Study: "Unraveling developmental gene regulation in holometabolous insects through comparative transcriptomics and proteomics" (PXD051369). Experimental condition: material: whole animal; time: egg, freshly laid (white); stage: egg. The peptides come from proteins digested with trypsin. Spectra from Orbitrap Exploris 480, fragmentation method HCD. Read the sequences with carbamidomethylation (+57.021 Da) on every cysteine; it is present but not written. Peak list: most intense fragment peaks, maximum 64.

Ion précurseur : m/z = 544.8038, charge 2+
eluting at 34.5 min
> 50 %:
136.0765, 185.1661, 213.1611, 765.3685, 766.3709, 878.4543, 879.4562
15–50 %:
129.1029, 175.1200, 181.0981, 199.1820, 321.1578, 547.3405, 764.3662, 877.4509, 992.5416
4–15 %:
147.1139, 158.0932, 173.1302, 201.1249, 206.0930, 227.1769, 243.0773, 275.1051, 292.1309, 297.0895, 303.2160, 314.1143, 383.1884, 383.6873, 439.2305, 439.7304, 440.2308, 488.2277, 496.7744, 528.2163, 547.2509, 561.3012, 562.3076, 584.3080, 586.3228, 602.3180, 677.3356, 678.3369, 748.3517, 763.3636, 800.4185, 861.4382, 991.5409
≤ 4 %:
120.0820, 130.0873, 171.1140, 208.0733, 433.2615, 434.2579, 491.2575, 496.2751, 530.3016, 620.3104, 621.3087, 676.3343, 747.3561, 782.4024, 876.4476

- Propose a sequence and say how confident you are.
  VLISDEEKR (confidence 0.99)

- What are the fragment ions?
  185.1661 [a2], 213.1611 [b2], 175.1200 [y1], 303.2160 [y2], 763.3636 [y6], 158.0932 [y1-NH3], 561.3012 [y4], 876.4476 [y7], 676.3343 [y5]